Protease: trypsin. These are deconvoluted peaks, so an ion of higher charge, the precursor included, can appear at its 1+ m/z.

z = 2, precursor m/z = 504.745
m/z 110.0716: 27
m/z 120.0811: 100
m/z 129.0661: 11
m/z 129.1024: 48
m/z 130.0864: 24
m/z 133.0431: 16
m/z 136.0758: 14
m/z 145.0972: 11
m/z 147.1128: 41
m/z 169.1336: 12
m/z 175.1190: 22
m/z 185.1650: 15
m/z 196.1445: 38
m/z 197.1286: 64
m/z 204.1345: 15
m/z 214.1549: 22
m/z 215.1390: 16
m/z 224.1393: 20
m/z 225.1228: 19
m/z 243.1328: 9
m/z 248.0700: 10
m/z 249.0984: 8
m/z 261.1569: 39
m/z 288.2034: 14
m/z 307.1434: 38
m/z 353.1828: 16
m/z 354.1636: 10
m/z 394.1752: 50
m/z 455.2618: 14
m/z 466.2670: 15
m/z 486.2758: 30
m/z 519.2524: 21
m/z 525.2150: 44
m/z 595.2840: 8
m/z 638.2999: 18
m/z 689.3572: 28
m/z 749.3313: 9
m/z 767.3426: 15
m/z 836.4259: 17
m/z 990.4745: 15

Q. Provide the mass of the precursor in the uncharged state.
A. Multiplying (m/z − 1.00728) by 2 gives a neutral mass of 1007.475 Da.

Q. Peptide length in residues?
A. It contains 8 residues.

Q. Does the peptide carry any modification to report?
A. Yes, the peptide is modified: carbamidomethylation on C7.

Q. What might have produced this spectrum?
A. {"QLEIMSC(cam)K": "very high, 99%"}

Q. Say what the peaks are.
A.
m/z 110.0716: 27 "n/a"
m/z 120.0811: 100 "n/a"
m/z 129.0661: 11 "n/a"
m/z 129.1024: 48 "y1-H2O"
m/z 130.0864: 24 "y1-NH3"
m/z 133.0431: 16 "immonium C(cam)"
m/z 136.0758: 14 "n/a"
m/z 145.0972: 11 "n/a"
m/z 147.1128: 41 "y1"
m/z 169.1336: 12 "n/a"
m/z 175.1190: 22 "n/a"
m/z 185.1650: 15 "n/a"
m/z 196.1445: 38 "n/a"
m/z 197.1286: 64 "n/a"
m/z 204.1345: 15 "n/a"
m/z 214.1549: 22 "a2"
m/z 215.1390: 16 "n/a"
m/z 224.1393: 20 "b2-H2O"
m/z 225.1228: 19 "b2-NH3"
m/z 243.1328: 9 "n/a"
m/z 248.0700: 10 "n/a"
m/z 249.0984: 8 "n/a"
m/z 261.1569: 39 "n/a"
m/z 288.2034: 14 "n/a"
m/z 307.1434: 38 "y2"
m/z 353.1828: 16 "b3-H2O"
m/z 354.1636: 10 "b3-NH3"
m/z 394.1752: 50 "y3"
m/z 455.2618: 14 "n/a"
m/z 466.2670: 15 "b4-H2O"
m/z 486.2758: 30 "n/a"
m/z 519.2524: 21 "n/a"
m/z 525.2150: 44 "y4"
m/z 595.2840: 8 "n/a"
m/z 638.2999: 18 "y5"
m/z 689.3572: 28 "n/a"
m/z 749.3313: 9 "y6-H2O"
m/z 767.3426: 15 "y6"
m/z 836.4259: 17 "n/a"
m/z 990.4745: 15 "n/a"